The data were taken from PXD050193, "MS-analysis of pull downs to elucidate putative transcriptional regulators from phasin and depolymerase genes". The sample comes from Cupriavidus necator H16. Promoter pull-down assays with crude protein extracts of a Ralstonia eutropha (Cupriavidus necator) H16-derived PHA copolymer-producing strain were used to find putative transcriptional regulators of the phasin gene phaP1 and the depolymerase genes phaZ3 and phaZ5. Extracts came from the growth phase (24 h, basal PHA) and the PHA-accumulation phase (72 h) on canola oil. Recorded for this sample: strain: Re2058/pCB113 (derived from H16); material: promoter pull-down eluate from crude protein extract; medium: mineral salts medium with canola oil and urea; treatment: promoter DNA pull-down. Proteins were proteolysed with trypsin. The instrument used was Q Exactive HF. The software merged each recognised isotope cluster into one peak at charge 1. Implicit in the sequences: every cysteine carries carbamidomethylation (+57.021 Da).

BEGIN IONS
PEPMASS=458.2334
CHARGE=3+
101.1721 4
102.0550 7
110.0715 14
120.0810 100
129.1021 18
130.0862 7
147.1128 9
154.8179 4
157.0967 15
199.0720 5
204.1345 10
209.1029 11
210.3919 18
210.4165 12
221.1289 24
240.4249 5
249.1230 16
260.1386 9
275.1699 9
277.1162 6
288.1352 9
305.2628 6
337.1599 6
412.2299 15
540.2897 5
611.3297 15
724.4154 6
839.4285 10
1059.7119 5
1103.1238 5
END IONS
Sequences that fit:
1) VGTFEDLAQHAGK (99%)
PTMs: none
Molecular formula: C60H93N17O20
Calculated monoisotopic mass: 1371.6783 Da
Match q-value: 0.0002
Taxon: Cupriavidus necator
Fragment ions: 102.0550 [imm. E]; 110.0715 [imm. H]; 120.0810 [imm. F]; 129.1021 [a2]; 130.0862 [y1-17]; 147.1128 [y1]; 157.0967 [b2]; 204.1345 [y2]; 209.1029 [internal HA]; 221.1289 [internal TF-28]; 249.1230 [internal TF]; 275.1699 [y3]; 277.1162 [internal FE]; 337.1599 [internal AQH]; 412.2299 [y4]; 540.2897 [y5]; 611.3297 [y6]; 724.4154 [y7]; 839.4285 [y8]